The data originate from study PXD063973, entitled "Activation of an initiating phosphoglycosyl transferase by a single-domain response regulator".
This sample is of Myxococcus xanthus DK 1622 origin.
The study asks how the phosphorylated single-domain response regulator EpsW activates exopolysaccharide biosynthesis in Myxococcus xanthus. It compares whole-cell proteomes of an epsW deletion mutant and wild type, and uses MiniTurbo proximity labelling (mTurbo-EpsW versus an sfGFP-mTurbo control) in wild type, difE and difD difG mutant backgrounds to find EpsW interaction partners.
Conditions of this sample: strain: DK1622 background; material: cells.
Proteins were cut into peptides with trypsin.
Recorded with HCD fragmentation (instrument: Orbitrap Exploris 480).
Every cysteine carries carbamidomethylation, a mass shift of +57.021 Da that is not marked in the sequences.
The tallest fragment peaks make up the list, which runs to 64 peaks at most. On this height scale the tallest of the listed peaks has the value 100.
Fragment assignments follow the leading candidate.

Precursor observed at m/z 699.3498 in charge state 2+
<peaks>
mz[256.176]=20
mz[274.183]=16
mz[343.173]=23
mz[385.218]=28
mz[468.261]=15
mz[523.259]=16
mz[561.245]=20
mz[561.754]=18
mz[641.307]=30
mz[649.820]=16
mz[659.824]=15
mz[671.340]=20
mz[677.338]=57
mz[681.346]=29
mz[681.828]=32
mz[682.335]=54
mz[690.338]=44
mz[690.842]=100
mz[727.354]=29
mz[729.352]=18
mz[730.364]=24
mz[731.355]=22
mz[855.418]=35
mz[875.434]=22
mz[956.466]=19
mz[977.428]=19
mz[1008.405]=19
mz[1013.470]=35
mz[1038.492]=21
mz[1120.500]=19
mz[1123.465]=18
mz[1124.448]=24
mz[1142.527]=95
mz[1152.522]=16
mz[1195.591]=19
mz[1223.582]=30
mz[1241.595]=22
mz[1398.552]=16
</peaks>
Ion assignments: y4 at 523.259 | y6 at 727.354 | y8 at 855.418 | y9 at 956.466 | y10 at 1013.470 | y11 at 1142.527 | y12 2+ at 649.820 | b2 at 256.176 | b3 at 385.218 | b7 at 671.340 | b9 at 875.434 | b10 at 1038.492 | b11 at 1152.522 | b12 at 1223.582 | y3-NH3 at 343.173 | y12-NH3 2+ at 641.307 | parent-H2O 2+ at 690.338 | parent-NH3 2+ at 690.842
ID: VREGTGAFGYNAR
Estimated confidence: almost certain, 99%
Close rivals: nothing close
Calculated mass: 1396.6848 Da
Precursor error: +0.2 ppm
Backbone bonds with an ion: 10 of 12
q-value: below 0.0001
From protein: Chaperonin GroEL 1 (groEL1, Q1D3Y5)
Protein positions: 468-480
Species: Myxococcus xanthus
Observed mass: 1396.685 Da
Order not shown by the fragments: G6-A7, F8-G9